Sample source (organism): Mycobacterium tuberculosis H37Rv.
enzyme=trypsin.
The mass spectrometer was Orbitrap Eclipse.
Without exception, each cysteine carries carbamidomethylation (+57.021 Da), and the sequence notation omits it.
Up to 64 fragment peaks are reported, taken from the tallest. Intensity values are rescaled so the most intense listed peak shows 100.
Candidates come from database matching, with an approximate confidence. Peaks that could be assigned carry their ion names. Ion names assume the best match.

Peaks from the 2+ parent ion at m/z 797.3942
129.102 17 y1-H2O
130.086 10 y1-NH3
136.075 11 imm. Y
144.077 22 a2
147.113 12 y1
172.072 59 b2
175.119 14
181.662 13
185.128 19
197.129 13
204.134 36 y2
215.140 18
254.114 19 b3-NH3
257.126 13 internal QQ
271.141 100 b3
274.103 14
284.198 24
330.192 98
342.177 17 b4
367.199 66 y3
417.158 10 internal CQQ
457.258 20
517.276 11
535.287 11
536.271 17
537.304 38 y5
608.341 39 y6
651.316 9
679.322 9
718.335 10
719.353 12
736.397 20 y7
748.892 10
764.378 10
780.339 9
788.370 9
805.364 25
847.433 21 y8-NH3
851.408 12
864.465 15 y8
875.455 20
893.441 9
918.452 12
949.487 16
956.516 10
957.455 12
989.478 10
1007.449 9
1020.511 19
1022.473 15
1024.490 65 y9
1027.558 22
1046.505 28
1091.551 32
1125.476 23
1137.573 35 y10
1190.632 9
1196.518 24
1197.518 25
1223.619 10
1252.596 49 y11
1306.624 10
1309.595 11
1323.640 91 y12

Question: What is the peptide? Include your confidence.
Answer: {"NGVADLCQQAGIYGK": "90%"}